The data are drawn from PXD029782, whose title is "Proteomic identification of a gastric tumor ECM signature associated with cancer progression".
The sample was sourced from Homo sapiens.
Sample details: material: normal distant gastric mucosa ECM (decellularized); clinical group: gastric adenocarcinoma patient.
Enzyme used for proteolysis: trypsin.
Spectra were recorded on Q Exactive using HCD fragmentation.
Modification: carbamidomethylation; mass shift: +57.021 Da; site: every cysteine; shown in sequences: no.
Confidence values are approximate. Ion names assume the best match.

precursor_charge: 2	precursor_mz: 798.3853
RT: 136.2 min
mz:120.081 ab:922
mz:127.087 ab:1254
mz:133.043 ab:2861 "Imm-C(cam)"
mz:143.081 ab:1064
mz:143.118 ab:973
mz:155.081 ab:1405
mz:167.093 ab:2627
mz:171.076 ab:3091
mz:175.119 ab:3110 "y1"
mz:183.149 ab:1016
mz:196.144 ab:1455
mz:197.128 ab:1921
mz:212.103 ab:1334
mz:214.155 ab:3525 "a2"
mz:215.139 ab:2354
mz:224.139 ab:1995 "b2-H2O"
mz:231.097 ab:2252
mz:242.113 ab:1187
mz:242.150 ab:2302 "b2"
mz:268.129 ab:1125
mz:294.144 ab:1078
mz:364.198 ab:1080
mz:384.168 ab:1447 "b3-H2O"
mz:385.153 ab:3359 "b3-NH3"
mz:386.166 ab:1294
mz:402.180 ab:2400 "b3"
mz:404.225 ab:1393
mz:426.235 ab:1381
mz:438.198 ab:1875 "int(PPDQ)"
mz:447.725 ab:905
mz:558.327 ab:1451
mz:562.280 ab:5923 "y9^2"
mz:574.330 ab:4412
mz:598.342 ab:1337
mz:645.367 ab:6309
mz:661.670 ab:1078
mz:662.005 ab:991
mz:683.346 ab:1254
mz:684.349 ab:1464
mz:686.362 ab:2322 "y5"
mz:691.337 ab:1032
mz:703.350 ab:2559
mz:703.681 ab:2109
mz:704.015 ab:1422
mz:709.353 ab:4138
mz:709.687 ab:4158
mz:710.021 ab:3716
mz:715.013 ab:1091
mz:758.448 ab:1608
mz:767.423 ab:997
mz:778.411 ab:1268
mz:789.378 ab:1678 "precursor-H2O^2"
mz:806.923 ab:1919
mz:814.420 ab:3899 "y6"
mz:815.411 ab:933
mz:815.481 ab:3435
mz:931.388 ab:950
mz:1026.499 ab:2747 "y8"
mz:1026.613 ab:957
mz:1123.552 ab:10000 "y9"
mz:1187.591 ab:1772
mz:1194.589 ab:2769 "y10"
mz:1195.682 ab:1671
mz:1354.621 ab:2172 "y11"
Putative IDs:
#1 QLCAPPDQPWVER | 0.99
Modifications: only the fixed ones
Chemical formula: C70H106N20O21S
Mass error: -0.1 ppm
Share of listed intensity explained: 39%
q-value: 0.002
Neutral mass: 1594.756 Da
Order not fixed by the main ion series: Q1-L2, P6-D7, P9-E12